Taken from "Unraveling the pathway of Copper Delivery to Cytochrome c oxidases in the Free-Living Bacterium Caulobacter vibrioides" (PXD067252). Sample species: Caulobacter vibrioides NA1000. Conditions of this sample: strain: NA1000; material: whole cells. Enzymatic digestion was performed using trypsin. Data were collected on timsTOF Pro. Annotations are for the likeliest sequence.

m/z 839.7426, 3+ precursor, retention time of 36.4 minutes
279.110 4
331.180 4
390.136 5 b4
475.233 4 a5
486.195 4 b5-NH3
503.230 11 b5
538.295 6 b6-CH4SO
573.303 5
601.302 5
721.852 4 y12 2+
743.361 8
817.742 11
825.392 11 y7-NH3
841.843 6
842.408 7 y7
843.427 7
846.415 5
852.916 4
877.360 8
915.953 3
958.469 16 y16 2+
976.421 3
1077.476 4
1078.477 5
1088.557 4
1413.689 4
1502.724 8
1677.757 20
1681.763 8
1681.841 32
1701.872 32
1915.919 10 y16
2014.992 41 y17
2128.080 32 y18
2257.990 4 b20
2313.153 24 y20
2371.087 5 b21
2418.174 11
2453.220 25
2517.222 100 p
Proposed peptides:
* GM[+15.9949]GQIVSWSIRDESLHC[+57.0215]DGIIK (confidence 90%)
Molecular formula: C107H173N31O35S2
Error: -3.7 ppm
Organism: Caulobacter vibrioides
Residues the ladder does not order: G1-M2, G3-Q4, S7-I10, R11-L15, H16-I20